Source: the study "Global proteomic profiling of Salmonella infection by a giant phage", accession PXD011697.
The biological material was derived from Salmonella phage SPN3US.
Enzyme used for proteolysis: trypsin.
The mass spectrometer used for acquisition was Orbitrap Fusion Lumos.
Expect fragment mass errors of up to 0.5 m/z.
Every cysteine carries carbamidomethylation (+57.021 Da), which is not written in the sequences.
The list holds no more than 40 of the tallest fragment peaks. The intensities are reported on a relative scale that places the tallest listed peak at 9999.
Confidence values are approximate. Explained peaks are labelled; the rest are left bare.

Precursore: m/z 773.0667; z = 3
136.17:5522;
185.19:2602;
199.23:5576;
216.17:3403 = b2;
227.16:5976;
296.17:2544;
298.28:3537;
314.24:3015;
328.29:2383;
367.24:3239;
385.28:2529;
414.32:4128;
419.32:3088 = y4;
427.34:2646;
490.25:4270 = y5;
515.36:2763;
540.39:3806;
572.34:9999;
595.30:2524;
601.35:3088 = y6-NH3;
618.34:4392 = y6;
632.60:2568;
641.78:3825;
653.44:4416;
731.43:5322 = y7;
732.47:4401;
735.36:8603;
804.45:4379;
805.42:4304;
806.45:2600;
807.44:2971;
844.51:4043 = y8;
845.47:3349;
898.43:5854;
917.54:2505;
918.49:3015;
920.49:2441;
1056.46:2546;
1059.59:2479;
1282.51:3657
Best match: SQSLQEASTDVLDVLIQAGTNK [90%]
Modified residues: none | Monoisotopic mass: 2316.1809 Da | Precursor error: -1.1 ppm | Matched intensity: 18% | Species: Salmonella phage